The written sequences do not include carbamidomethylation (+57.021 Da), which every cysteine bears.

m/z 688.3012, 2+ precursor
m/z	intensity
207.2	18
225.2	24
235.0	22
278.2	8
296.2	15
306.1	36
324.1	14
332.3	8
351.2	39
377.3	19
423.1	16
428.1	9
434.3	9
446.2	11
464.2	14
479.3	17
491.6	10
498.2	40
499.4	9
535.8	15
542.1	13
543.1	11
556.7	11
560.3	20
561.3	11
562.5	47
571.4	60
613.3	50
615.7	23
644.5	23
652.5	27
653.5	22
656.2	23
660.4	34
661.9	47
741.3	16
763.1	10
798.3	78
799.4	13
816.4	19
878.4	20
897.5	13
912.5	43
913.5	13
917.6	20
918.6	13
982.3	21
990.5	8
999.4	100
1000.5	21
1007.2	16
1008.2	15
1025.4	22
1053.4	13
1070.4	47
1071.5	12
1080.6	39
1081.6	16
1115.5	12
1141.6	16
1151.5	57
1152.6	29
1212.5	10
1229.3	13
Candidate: SFAASNGQDFGM[Oxidation]K
Match probability: 99%
Chemical formula: C58H86N16O21S
Calculated monoisotopic mass: 1374.5874 Da
Mass error: +0.3 ppm
Backbone bonds with an ion: 10 of 12
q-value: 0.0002
Source protein: DNA topoisomerase 4 subunit A (parC, Q45066)
Protein's organism: Bacillus subtilis
Measured neutral mass: 1374.588 Da
Order taken from the database: S1-F2, G11-M12
Peaks accounted for: 207.2 = a2; 235.0 = b2; 278.2 = a3; 306.1 = b3; 351.2 = y3; 377.3 = b4; 446.2 = b5-H2O; 464.2 = b5; 498.2 = y4; 535.8 = y10++; 560.3 = b6-H2O; 571.4 = y11++; 613.3 = y5; 741.3 = y6; 798.3 = y7; 799.4 = y7 iso1; 878.4 = b9; 912.5 = y8; 913.5 = y8 iso1; 982.3 = y9-NH3; 999.4 = y9; 1000.5 = y9 iso1; 1025.4 = b10; 1053.4 = y10-NH3; 1070.4 = y10; 1071.5 = y10 iso1; 1141.6 = y11; 1212.5 = b12-NH3; 1229.3 = b12

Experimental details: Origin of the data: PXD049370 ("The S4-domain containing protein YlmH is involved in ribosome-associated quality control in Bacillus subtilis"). The sample analysed here came from Bacillus subtilis subsp. subtilis str. 168. Proteins were digested with trypsin. Which instrument? Q Exactive Plus. Expect fragment mass errors of up to 0.5 m/z.